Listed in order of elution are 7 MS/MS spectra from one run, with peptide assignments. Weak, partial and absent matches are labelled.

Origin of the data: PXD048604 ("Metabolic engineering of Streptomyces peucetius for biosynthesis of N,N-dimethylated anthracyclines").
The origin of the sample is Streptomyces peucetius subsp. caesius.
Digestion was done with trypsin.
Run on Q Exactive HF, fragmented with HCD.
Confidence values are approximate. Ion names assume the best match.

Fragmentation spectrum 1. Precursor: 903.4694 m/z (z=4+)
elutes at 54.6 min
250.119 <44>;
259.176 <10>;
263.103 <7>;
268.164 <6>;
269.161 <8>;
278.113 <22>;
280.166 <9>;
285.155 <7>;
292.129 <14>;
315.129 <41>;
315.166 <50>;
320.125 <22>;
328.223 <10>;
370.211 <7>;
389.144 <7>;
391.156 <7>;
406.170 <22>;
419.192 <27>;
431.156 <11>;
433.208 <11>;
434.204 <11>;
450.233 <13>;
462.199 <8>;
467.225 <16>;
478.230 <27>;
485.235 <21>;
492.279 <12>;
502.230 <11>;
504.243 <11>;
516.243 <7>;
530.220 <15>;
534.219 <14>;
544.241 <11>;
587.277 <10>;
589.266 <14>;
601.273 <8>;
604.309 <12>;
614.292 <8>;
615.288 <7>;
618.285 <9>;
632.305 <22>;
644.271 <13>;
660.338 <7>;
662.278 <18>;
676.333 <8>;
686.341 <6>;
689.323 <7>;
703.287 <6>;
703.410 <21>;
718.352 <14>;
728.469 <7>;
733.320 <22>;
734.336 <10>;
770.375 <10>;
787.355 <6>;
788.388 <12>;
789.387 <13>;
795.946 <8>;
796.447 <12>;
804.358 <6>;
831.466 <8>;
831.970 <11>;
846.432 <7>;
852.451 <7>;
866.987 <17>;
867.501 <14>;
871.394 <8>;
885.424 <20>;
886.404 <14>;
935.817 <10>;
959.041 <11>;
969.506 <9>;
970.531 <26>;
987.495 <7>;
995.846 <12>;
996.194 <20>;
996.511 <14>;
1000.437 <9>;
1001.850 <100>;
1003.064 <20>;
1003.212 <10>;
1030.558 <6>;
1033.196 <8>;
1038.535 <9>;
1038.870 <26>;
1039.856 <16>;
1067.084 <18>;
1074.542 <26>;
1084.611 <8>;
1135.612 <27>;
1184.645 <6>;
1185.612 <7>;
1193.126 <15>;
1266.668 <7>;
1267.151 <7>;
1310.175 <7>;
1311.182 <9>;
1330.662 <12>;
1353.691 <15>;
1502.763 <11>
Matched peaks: b3 = 315.166 | int(NYQ) = 406.170 | a4 = 450.233 | int(HESL) = 467.225 | b4 = 478.230 | b5-NH3 = 589.266 | y12^2 = 703.410 | y6 = 728.469 | b7-NH3 = 787.355 | y14^2 = 795.946 | y14^2 M+1 = 796.447 | y15^2 = 831.466 | y15^2 M+1 = 831.970 | y16^2 = 866.987 | y26^3 = 935.817 | y18^2 = 959.041 | y27^3 = 969.506 | y28^3 = 1001.850 | y20^2 = 1067.084 | y21^2 = 1135.612 | y22^2 = 1193.126 | y23^2 = 1266.668 | y24^2 = 1310.175 | y25^2 = 1353.691
Shortlist:
1. SLNYQPTVSSFDHESLAAAGQPPTRPEILLVDR at M+2, 0.98
Molecular formula: C159H250N44O52; Backbone bonds with an ion: 17 of 32; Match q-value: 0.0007; Observed mass: 3609.848 Da (M+2 peak); Stretches of unproven order: S1-N3, E14-S15, L16-A17, G20-Q21, P22-E27, I28-R33

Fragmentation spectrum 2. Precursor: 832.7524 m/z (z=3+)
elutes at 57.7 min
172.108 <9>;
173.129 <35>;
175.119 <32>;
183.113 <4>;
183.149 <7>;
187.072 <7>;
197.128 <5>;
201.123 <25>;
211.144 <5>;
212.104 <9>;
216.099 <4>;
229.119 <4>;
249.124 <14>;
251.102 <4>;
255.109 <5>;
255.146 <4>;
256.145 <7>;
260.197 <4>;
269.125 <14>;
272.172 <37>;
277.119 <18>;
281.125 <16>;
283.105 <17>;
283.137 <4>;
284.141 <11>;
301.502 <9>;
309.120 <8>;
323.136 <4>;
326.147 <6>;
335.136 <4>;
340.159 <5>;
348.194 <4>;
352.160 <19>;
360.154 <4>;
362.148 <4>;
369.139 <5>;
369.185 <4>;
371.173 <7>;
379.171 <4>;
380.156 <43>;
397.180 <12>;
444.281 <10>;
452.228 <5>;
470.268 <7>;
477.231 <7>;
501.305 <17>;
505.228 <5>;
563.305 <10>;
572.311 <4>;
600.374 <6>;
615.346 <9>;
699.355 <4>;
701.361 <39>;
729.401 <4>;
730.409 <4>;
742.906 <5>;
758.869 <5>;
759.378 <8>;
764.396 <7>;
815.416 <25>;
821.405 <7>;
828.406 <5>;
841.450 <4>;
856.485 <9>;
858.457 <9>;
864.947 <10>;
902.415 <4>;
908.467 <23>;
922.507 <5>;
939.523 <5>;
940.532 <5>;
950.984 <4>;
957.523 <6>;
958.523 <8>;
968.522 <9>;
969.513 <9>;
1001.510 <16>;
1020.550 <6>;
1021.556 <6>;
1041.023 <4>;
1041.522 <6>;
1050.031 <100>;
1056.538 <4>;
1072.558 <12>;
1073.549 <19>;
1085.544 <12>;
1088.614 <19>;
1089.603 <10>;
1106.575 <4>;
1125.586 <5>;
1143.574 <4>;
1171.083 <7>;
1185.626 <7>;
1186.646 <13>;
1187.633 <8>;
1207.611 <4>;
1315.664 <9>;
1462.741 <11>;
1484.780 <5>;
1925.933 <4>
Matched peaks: y1 = 175.119 | b3 = 212.104 | int(PGN) = 269.125 | b4-NH3 = 309.120 | b4 = 326.147 | int(PGNA) = 340.159 | a5 = 369.185 | int(PWS) = 371.173 | b5-H2O = 379.171 | b5-NH3 = 380.156 | b5 = 397.180 | y8^2 = 470.268 | int(IDFE) = 505.228 | y10^2 = 563.305 | y5 = 615.346 | y12^2 = 701.361 | y13^2 = 758.869 | y13^2 M+1 = 759.378 | y14^2 = 815.416 | y15^2 = 864.947 | y16^2 = 908.467 | y8-NH3 = 922.507 | y8 = 939.523 | y8 M+1 = 940.532 | y17^2 = 1001.510 | y18-H2O^2 = 1041.023 | y18-NH3^2 = 1041.522 | y18^2 = 1050.031 | y19^2 = 1085.544 | y10 = 1125.586 | y21^2 = 1171.083
Shortlist:
1. GPGNAPWSVIDFEGEPARPLTER at M+1, 0.99
Molecular formula: C111H167N31O35; Backbone bonds with an ion: 14 of 22; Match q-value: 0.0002; Observed mass: 2495.235 Da (M+1 peak); Stretches of unproven order: G1-P2, F12-E13, G14-E15, P16-R18, P19-E22

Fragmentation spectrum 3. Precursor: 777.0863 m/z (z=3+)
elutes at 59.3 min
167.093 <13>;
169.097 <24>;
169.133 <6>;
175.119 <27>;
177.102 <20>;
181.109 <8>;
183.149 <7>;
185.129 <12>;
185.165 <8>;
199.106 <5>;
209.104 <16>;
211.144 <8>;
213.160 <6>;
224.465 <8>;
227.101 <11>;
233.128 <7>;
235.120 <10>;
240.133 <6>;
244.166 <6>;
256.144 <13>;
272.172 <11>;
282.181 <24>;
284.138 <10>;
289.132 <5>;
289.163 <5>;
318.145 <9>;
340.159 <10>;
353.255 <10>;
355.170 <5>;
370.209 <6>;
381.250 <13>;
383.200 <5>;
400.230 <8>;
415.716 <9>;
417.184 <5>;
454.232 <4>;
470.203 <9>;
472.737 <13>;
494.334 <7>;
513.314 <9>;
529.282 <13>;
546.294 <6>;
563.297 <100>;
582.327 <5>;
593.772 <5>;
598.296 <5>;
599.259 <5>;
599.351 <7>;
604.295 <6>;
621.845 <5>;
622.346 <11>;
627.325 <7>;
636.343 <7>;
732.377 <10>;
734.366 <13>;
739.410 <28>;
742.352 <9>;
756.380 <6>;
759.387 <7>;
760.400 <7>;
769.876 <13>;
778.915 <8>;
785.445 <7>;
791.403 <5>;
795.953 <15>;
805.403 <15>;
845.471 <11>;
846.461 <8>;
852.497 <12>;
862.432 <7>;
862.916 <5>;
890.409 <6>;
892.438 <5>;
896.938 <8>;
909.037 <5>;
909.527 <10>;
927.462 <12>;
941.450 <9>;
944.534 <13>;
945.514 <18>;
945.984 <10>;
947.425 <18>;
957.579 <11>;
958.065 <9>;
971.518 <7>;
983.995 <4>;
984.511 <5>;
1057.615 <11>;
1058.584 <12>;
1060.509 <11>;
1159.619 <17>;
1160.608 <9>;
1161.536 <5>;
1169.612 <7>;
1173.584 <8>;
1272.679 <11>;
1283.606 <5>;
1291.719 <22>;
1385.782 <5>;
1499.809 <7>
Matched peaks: y1 = 175.119 | a2 = 181.109 | b2 = 209.104 | b8^2 = 415.716 | b9^2 = 472.737 | b10^2 = 529.282 | y5-NH3 = 582.327 | y5 = 599.351 | b7 = 636.343 | y7 = 785.445 | y16-H2O^2 = 944.534 | y8 = 971.518 | y9 = 1058.584 | y10 = 1159.619 | y11 = 1272.679 | y12 = 1385.782 | y13 = 1499.809
Shortlist:
1. HAGGTVIH(+57.02)NLITSWSVPEVVR, 0.65
2. (+57.02)-HAGGTVIHNLITSWSVPEVVR, 0.05
3. other, 0.30
The peaks do not settle the modification site.
Observed mass: 2328.237 Da

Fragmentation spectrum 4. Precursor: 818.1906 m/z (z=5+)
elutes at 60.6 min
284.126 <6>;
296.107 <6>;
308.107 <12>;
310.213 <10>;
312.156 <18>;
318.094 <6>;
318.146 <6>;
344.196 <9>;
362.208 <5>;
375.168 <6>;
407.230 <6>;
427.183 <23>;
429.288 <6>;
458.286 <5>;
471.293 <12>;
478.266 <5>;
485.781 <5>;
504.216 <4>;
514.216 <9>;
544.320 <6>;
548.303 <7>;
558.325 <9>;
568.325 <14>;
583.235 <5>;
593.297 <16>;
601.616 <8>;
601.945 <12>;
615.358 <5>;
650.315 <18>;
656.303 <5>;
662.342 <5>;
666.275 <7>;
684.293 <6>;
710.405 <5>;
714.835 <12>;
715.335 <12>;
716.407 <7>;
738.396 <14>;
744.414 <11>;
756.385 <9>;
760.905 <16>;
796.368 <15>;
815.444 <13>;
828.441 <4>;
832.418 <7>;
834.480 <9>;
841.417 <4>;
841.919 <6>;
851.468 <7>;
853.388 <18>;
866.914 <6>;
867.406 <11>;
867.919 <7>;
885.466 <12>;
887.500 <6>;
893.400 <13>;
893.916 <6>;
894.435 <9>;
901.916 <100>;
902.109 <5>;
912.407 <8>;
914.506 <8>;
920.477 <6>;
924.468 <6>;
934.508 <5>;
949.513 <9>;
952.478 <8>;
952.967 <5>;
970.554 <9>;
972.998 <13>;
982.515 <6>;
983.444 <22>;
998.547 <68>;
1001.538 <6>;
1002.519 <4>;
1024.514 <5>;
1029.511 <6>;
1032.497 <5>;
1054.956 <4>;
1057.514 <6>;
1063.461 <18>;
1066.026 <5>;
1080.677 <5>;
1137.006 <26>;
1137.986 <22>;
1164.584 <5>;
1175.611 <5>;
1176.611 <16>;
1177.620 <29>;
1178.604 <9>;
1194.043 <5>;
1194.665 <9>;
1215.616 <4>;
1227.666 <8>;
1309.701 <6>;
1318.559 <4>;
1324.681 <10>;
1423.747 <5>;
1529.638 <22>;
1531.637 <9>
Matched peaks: int(LPV) = 310.213 | int(PVD) = 312.156 | int(DDS) = 318.094 | int(PYG) = 318.146 | int(TIF-H2O) = 344.196 | int(TIF) = 362.208 | int(YPN) = 375.168 | int(PVDD) = 427.183 | int(PVDDS) = 514.216 | b10^2 = 548.303 | b5 = 568.325 | y10^2 = 593.297 | y15^3 = 601.616 | y15^3 M+1 = 601.945 | y11^2 = 650.315 | y12^2 = 714.835 | y12^2 M+1 = 715.335 | b14^2 = 756.385 | y13^2 = 796.368 | b7 = 828.441 | b16-H2O^2 = 841.417 | b16-H2O^2 M+1 = 841.919 | y14^2 = 853.388 | b8 = 885.466 | y15-NH3^2 = 893.400 | y15^2 = 901.916 | a9 = 970.554 | y16^2 = 983.444 | b9 = 998.547 | y17-NH3^2 = 1054.956 | y17^2 = 1063.461 | y18^2 = 1137.006 | b11 = 1194.665 | b12 = 1309.701
Shortlist:
1. FIGIHPYGLPVDDSSTIFC(+57.02)YPNYENPANTC(+57.02)RPDVR at M+2, 0.99
Molecular formula: C182H266N48O56S2; Backbone bonds with an ion: 17 of 34; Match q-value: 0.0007; Observed mass: 4085.917 Da (M+2 peak); Stretches of unproven order: F1-H5, P6-Y7, D13-S14, S15-I17, P26-R35

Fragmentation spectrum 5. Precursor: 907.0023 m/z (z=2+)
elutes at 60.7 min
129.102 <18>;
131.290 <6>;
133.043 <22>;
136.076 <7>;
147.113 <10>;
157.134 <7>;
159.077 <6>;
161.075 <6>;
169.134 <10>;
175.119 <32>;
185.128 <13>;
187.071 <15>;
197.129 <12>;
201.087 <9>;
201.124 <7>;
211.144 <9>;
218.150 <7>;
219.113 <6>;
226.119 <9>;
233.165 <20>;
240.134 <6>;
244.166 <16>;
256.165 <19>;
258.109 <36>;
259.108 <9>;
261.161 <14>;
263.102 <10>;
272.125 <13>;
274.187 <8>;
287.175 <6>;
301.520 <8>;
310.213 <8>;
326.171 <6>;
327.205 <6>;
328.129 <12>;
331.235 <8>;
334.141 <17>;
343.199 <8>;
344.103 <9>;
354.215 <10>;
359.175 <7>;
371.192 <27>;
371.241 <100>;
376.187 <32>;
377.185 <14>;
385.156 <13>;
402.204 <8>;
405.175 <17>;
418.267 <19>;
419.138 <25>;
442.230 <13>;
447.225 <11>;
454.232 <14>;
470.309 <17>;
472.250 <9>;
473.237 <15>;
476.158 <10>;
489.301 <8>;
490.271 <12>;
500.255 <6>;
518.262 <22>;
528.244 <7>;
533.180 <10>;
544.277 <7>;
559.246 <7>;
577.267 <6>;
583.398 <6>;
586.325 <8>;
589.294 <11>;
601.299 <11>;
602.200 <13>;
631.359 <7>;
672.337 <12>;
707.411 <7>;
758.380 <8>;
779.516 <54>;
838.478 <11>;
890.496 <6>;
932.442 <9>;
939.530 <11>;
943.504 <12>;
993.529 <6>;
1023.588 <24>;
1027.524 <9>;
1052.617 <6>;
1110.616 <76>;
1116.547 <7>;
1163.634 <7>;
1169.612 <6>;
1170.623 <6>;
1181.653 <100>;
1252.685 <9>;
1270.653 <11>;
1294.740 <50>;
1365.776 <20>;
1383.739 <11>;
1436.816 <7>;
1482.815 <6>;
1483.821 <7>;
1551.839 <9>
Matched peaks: int(AL-CO) = 157.134 | int(AS) = 159.077 | int(PV-CO) = 169.134 | y1 = 175.119 | int(AL) = 185.128 | int(DA) = 187.071 | int(PV) = 197.129 | a2 = 233.165 | int(AAL) = 256.165 | int(DAA) = 258.109 | b2 = 261.161 | int(FD) = 263.102 | y2 = 274.187 | int(PVL) = 310.213 | int(EPV) = 326.171 | int(AALA) = 327.205 | int(FDA) = 334.141 | int(ALAS) = 343.199 | y3-NH3 = 354.215 | int(DAAL) = 371.192 | y3 = 371.241 | b3 = 376.187 | int(FDAA) = 405.175 | b4 = 447.225 | y4 = 470.309 | b5-H2O = 500.255 | b5 = 518.262 | y5 = 583.398 | y7 = 779.516 | y9 = 1023.588 | y10 = 1110.616 | y11-H2O = 1163.634 | y11 = 1181.653 | y12 = 1294.740 | y13 = 1365.776 | y14 = 1436.816 | y15 = 1551.839
Shortlist:
1. LFDAALASDEPVLVPVR at M+1, 0.99
Molecular formula: C83H134N20O25; Backbone bonds with an ion: 13 of 16; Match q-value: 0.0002; Observed mass: 1811.990 Da (M+1 peak); Stretches of unproven order: L1-F2, D9-E10, P11-V12

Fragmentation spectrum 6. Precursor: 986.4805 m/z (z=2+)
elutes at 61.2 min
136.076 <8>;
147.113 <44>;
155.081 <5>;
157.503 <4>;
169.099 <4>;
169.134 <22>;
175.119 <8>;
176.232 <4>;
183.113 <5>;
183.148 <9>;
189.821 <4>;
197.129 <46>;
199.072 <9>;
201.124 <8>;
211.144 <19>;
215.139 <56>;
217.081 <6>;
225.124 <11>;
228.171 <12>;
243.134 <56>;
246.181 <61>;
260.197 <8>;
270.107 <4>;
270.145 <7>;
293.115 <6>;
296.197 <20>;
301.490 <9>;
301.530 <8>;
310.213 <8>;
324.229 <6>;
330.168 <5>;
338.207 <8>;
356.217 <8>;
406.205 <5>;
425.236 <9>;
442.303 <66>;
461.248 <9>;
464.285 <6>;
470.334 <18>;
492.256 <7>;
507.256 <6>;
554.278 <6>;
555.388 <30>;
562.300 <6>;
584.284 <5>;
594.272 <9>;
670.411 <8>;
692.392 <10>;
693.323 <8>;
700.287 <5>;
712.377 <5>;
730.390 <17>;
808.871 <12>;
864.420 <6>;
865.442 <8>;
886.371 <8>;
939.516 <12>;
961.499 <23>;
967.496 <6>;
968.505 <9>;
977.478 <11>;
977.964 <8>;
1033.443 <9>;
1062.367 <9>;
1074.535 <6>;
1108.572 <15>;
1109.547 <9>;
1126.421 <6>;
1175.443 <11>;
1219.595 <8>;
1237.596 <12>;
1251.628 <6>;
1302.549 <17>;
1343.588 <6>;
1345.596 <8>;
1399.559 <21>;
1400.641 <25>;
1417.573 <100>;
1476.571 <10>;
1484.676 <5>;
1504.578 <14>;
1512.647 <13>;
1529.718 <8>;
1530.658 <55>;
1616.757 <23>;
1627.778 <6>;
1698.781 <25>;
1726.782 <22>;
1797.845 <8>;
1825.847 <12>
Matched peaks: immonium Y = 136.076 | y1 = 147.113 | int(PG) = 155.081 | int(PV-CO) = 169.134 | int(LS-H2O) = 183.113 | int(LP-CO) = 183.148 | int(PV) = 197.129 | int(LS) = 201.124 | int(LP) = 211.144 | a2 = 215.139 | b2-H2O = 225.124 | y2-H2O = 228.171 | b2 = 243.134 | y2 = 246.181 | int(PGD) = 270.107 | int(YE) = 293.115 | int(PVV) = 296.197 | int(LPV) = 310.213 | b3-H2O = 338.207 | b3 = 356.217 | b4-H2O = 425.236 | y4 = 442.303 | y5 = 555.388 | b5 = 594.272 | y6 = 670.411 | y14^2 = 808.871 | b7 = 886.371 | y9 = 939.516 | precursor-H2O^2 = 977.478 | precursor-NH3^2 = 977.964 | b8 = 1033.443 | b11 = 1302.549 | b12-H2O = 1399.559 | b12 = 1417.573 | b13-H2O = 1512.647 | y13 = 1529.718 | b13 = 1530.658 | y14 = 1616.757 | a15 = 1698.781 | b15 = 1726.782 | a16 = 1797.845 | b16 = 1825.847
Shortlist:
1. ELLSEYEFPGDDLPVVK with a sodium ion in place of a proton (+21.982 Da) (unlocalised), 0.90
Observed mass: 1970.946 Da

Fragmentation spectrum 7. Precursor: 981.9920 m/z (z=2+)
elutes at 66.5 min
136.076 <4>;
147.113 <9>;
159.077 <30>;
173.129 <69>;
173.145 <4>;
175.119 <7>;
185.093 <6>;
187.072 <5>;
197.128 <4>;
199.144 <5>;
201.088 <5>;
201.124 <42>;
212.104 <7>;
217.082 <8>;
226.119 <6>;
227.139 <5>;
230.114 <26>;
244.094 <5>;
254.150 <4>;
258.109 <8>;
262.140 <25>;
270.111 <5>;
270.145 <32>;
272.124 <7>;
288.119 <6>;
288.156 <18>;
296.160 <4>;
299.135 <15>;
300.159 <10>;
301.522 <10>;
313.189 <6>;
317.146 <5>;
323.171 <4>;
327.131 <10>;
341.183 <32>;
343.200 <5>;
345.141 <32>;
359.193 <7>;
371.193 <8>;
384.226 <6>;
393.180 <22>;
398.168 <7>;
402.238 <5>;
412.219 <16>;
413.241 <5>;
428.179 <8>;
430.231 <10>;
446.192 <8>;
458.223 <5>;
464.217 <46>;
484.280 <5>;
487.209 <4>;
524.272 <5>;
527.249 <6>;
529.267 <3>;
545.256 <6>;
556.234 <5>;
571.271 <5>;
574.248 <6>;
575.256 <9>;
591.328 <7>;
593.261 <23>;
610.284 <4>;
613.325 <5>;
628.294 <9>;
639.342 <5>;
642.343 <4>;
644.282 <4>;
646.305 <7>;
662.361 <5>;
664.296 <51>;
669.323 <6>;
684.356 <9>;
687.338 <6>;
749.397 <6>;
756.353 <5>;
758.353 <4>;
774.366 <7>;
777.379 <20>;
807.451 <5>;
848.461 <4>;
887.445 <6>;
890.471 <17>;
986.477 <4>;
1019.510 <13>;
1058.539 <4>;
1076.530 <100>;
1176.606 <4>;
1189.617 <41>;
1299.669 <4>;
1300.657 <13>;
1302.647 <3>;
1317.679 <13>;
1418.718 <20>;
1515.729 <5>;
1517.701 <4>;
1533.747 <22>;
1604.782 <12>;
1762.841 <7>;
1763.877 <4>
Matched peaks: y1 = 147.113 | int(SA) = 159.077 | a2 = 173.129 | int(AD) = 187.072 | int(AE) = 201.088 | b2 = 201.124 | int(TQ-H2O) = 212.104 | int(DT) = 217.082 | int(TQ) = 230.114 | int(AAD) = 258.109 | y2 = 262.140 | b3-H2O = 270.145 | int(AEA) = 272.124 | int(ADT) = 288.119 | b3 = 288.156 | int(DTQ-H2O) = 327.131 | b4-H2O = 341.183 | int(TQI) = 343.200 | int(DTQ) = 345.141 | b4 = 359.193 | y3 = 393.180 | a5 = 402.238 | b5-H2O = 412.219 | int(IGEL) = 413.241 | b5 = 430.231 | int(DTQI) = 458.223 | y4 = 464.217 | b6-H2O = 527.249 | b6 = 545.256 | y5-H2O = 575.256 | y5 = 593.261 | b7-H2O = 628.294 | b7 = 646.305 | y6 = 664.296 | b8-H2O = 756.353 | b8 = 774.366 | y7 = 777.379 | b9 = 887.445 | y8 = 890.471 | y9 = 1019.510 | y10 = 1076.530 | y11 = 1189.617 | b13 = 1299.669 | y12-NH3 = 1300.657 | y12 = 1317.679 | y13 = 1418.718 | y14-H2O = 1515.729 | y14 = 1533.747 | y15 = 1604.782 | y17 = 1762.841
Shortlist:
1. SISAADTQIGELIAEAMDK, 0.99
Molecular formula: C82H139N21O32S; Backbone bonds with an ion: 17 of 18; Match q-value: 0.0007; Observed mass: 1961.969 Da; Stretches of unproven order: S1-I2